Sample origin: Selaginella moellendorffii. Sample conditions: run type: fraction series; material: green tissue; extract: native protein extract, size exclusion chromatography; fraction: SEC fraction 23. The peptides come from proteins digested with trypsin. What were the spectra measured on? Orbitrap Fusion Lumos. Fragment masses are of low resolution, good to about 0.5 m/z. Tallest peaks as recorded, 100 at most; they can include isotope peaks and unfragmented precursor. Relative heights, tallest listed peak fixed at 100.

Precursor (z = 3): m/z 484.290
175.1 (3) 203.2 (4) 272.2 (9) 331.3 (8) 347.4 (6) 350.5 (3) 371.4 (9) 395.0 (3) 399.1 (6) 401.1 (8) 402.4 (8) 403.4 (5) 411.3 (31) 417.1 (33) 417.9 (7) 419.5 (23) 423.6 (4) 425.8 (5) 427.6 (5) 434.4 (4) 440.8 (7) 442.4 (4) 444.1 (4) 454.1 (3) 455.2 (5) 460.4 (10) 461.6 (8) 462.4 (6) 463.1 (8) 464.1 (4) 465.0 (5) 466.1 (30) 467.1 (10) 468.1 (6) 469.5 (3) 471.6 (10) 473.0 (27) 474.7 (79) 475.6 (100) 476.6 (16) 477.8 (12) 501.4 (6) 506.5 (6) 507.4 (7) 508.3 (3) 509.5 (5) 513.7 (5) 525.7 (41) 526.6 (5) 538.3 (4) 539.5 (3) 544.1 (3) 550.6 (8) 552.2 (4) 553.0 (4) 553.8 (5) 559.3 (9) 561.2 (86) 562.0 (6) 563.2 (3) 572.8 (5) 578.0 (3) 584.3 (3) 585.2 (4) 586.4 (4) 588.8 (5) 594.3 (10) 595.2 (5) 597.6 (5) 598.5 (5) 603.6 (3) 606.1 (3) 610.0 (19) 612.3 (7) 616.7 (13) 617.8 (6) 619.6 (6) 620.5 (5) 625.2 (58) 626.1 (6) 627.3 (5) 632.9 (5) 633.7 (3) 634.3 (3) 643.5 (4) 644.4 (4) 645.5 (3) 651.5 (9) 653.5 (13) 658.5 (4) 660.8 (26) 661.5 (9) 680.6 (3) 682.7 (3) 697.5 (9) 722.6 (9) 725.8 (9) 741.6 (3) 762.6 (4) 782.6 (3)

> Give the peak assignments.
419.5  y8++
475.6  y9++ +L
525.7  y10++ +V
561.2  y11++ +A
625.2  y12++ +Q
417.1  y12+++
660.8  y13++ +A
331.3  b3 +MAQ
402.4  b4 +A
460.4  b9-H2O++

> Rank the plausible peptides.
{"MAQAVLPIIKPGGR": "90%"}

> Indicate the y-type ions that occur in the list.
y8, y9, y10, y11, y12 and y13.

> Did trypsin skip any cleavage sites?
It has none.

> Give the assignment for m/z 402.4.
m/z 402.4, ion b4, the first 4 residues (MAQA), charge 1+.

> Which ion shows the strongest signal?
Ion y9++ is the peak at m/z 475.6: the last 9 residues (LPIIKPGGR), charge 2+.